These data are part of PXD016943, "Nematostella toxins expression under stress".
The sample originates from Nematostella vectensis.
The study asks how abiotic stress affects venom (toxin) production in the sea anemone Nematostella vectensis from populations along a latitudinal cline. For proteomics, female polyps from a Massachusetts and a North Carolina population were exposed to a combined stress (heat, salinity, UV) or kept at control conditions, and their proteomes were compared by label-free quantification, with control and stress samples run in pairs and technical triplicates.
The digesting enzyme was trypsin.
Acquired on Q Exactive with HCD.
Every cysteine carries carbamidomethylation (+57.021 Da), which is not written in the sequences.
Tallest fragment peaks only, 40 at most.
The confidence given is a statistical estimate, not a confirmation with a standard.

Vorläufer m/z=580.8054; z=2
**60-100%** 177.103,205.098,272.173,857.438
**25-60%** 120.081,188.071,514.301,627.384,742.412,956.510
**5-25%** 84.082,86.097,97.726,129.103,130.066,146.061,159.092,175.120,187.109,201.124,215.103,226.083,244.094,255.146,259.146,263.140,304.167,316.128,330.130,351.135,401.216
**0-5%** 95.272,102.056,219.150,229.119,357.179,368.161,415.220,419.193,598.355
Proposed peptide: GFVDDIIEPR, 99%
Modifications: none | Elemental formula: C52H81N13O17 | Mass error: +7.7 ppm | Bond coverage: 8 of 9 | Protein's organism: Nematostella vectensis | Measured neutral mass: 1159.596 Da | Residues the ladder does not order: G1-F2
Peak identities: 177.103 [a2], 857.438 [y7], 205.098 [b2], 272.173 [y2], 514.301 [y4], 120.081 [immonium F], 742.412 [y6], 956.510 [y8], 627.384 [y5], 401.216 [y3], 86.097 [immonium L/I], 330.130 [internal VDD], 255.146 [y2-NH3], 304.167 [b3], 215.103 [internal VD], 201.124 [internal DI-CO], 175.120 [y1], 187.109 [internal VD-CO], 102.056 [immonium E], 419.193 [b4], 229.119 [internal DI]